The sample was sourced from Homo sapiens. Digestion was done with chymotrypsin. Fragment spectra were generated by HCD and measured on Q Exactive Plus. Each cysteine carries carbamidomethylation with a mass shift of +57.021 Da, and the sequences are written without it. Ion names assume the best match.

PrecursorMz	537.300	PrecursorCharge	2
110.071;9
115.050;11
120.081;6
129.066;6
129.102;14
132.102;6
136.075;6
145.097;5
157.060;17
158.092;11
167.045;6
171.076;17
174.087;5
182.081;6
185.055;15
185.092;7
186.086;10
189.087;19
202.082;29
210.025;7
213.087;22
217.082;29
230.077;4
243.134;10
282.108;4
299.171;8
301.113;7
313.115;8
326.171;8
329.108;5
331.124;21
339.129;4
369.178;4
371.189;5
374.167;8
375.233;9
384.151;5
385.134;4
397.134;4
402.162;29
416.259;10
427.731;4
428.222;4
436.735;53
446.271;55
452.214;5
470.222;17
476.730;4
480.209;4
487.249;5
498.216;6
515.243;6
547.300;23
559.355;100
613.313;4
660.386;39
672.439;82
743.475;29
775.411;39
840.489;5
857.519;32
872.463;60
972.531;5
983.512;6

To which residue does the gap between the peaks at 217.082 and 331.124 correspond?
The step is 114.042; asparagine (N) has residue mass 114.043 and matches it.

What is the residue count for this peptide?
Peptide length = 10 residues.

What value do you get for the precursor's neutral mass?
From (m/z − 1.00728) × 2 we get 1072.585 Da.

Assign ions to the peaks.
y1 132.102 | y3 375.233 | y4 446.271 | y5 559.355 | y6 672.439 | y7 743.475 | y8 857.519 | b2 217.082 | b3 331.124 | b4 402.162 | b5 515.243 | y8-NH3 840.489 | b3-H2O 313.115 | b4-H2O 384.151 | b4-NH3 385.134 | b5-NH3 498.216 | a2 189.087 | a4 374.167 | a5 487.249 | int. NA-CO 158.092 | int. NA 186.086 | int. DN-CO 202.082 | int. DN 230.077 | int. NAL 299.171 | int. DNA 301.113

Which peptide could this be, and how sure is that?
TDNALIARSL, 0.99

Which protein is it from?
Large ribosomal subunit protein uL30 (RPL7, P18124), residues 170 to 179.

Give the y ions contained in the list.
y1, y3, y4, y5, y6, y7 and y8.

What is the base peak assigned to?
m/z 559.355 represents y5, namely the last 5 residues (IARSL), charge 1+.

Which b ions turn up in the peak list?
b2, b3, b4 and b5.